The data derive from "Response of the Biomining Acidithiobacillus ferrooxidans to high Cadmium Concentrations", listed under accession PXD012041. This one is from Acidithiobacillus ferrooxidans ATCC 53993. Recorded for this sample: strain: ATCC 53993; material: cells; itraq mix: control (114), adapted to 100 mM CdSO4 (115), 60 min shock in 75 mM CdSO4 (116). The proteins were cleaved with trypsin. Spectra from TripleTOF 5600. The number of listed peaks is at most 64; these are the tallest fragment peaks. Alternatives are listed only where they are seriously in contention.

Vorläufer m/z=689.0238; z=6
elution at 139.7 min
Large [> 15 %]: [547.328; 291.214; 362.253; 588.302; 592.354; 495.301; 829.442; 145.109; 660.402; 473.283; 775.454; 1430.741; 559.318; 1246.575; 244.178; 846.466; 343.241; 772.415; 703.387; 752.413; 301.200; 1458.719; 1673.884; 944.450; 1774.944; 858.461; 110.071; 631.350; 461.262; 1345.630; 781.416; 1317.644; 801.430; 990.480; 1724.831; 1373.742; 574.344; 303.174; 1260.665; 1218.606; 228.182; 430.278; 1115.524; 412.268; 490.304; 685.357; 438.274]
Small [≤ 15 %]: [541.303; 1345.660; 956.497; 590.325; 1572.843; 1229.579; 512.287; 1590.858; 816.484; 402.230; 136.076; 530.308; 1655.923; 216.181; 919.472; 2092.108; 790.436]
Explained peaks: y1 +K(itraq4) = 291.214, y3 +GF = 495.301, y4 +P = 592.354, b5 = 781.416, b8 +YNG = 1115.524, b9 +M = 1246.575, b10 +V = 1345.660, b11 +L = 1458.719, b13 +HE = 1724.831, b14++ +Y = 944.450, y4-H2O = 574.344, y10-H2O++ = 588.302, a10 = 1317.644, a11 = 1430.741, immonium H = 110.071, immonium Y = 136.076, tag ion = 145.109
Rank 1: (itraq4)-RFGFEYNGMVLHEYYFAQLK(itraq4)PGSSIDQAPGFK(itraq4) - 90%
Modified residues: an iTRAQ 4-plex tag on the N-terminus, an iTRAQ 4-plex tag on K20 and an iTRAQ 4-plex tag on K32; Molecular formula: C185[13C]9H282N45[15N]3O50S; Calculated monoisotopic mass: 4128.0933 Da; Backbone bonds with an ion: 10 of 31; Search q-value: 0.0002; Neutral mass: 4128.099 Da; Stretches of unproven order: R1-E5, Y6-G8, H12-E13, Y15-A28, G30-F31